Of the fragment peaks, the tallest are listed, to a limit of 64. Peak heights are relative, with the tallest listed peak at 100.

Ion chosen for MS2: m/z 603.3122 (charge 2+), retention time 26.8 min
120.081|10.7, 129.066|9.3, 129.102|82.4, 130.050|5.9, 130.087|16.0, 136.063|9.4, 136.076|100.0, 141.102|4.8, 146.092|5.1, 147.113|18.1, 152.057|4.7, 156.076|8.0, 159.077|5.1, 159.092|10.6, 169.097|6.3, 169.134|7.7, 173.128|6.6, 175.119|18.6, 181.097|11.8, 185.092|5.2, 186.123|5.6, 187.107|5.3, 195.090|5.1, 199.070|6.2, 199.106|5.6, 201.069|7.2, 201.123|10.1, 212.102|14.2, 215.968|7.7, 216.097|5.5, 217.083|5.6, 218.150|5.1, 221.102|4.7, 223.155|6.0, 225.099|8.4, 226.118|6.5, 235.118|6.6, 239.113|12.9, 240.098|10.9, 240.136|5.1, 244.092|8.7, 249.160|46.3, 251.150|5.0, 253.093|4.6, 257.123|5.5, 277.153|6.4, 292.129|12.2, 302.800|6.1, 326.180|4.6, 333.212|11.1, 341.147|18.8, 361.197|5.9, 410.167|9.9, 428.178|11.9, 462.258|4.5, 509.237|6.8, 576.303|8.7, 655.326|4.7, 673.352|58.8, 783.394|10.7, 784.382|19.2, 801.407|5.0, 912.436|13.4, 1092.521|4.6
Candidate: LYQQPNESVK
Reliability: very strong, 99%
Next best: -
Modifications: none
Molecular formula: C53H84N14O18
Monoisotopic mass: 1204.6088 Da
Precursor error: +0.9 ppm
Bonds covered: 8 of 9
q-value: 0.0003
Precursor neutral mass: 1204.610 Da
Peak assignments:
120.081|10.7 <n/a>, 129.066|9.3 <n/a>, 129.102|82.4 <y1-H2O>, 130.050|5.9 <n/a>, 130.087|16.0 <y1-NH3>, 136.063|9.4 <n/a>, 136.076|100.0 <Y immonium>, 141.102|4.8 <n/a>, 146.092|5.1 <n/a>, 147.113|18.1 <y1>, 152.057|4.7 <n/a>, 156.076|8.0 <n/a>, 159.077|5.1 <n/a>, 159.092|10.6 <n/a>, 169.097|6.3 <internal-SV-H2O>, 169.134|7.7 <n/a>, 173.128|6.6 <n/a>, 175.119|18.6 <n/a>, 181.097|11.8 <n/a>, 185.092|5.2 <n/a>, 186.123|5.6 <n/a>, 187.107|5.3 <internal-SV>, 195.090|5.1 <n/a>, 199.070|6.2 <internal-ES-H2O>, 199.106|5.6 <n/a>, 201.069|7.2 <n/a>, 201.123|10.1 <n/a>, 212.102|14.2 <internal-PN>, 215.968|7.7 <n/a>, 216.097|5.5 <internal-NE-CO>, 217.083|5.6 <internal-ES>, 218.150|5.1 <n/a>, 221.102|4.7 <n/a>, 223.155|6.0 <n/a>, 225.099|8.4 <n/a>, 226.118|6.5 <internal-QP>, 235.118|6.6 <n/a>, 239.113|12.9 <n/a>, 240.098|10.9 <n/a>, 240.136|5.1 <n/a>, 244.092|8.7 <internal-NE>, 249.160|46.3 <a2>, 251.150|5.0 <n/a>, 253.093|4.6 <n/a>, 257.123|5.5 <internal-QQ>, 277.153|6.4 <b2>, 292.129|12.2 <internal-YQ>, 302.800|6.1 <n/a>, 326.180|4.6 <n/a>, 333.212|11.1 <y3>, 341.147|18.8 <internal-PNE>, 361.197|5.9 <n/a>, 410.167|9.9 <n/a>, 428.178|11.9 <internal-PNES>, 462.258|4.5 <y4>, 509.237|6.8 <n/a>, 576.303|8.7 <y5>, 655.326|4.7 <n/a>, 673.352|58.8 <y6>, 783.394|10.7 <y7-H2O>, 784.382|19.2 <y7-NH3>, 801.407|5.0 <y7>, 912.436|13.4 <y8-NH3>, 1092.521|4.6 <y9>

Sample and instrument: The sample: material: conidial surface peptides (trypsin shaving); medium: potato dextrose agar. The protein sample was treated with trypsin for digestion. Measurements were performed with Q Exactive HF as the instrument.